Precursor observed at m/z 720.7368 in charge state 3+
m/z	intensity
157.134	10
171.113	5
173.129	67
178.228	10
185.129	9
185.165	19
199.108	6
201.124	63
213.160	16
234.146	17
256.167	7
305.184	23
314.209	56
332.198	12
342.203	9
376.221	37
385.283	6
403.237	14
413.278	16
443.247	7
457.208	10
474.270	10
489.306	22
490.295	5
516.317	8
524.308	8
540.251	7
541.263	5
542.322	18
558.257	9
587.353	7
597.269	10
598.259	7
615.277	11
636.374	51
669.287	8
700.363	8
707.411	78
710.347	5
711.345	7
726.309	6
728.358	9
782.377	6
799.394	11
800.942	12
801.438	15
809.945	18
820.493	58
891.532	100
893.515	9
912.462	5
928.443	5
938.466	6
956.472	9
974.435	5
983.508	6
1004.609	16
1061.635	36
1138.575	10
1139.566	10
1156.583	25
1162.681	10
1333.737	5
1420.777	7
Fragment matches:
y2: 234.146
y3: 305.184
y4: 376.221
y5: 489.306
y6: 636.374
y7: 707.411
y8: 820.493
y9: 891.532
y10: 1004.609
y11: 1061.635
y12: 1162.681
y14: 1333.737
y15: 1420.777
y17 2+: 809.945
b2: 201.124
b3: 314.209
b4: 413.278
b5: 542.322
b12: 1156.583
y17-H2O 2+: 800.942
y17-NH3 2+: 801.438
b5-H2O: 524.308
b12-H2O: 1138.575
b12-NH3: 1139.566
a2: 173.129
a4: 385.283
IA-CO internal: 157.134
GI internal: 171.113
IA internal: 185.129
VL-CO internal: 185.165
PT internal: 199.108
VL internal: 213.160
ALA internal: 256.167
LAF internal: 332.198
LVE internal: 342.203
ALAF internal: 403.237
PTSGN internal: 457.208
PTSGNT internal: 558.257
Best match: TVLVEPTSGNTGIALAFIAASK - secure, 99%
Precursor mass error: +2.2 ppm
Cleavages seen: 17 of 21
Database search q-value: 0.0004
Measured neutral mass: 2159.189 Da
Order not shown by the fragments: T1-V2, P6-T7, G9-N10, S21-K22

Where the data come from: Origin (species): Pyropia haitanensis. Enzyme used for proteolysis: trypsin. Data were collected with HCD fragmentation on Orbitrap Fusion Lumos.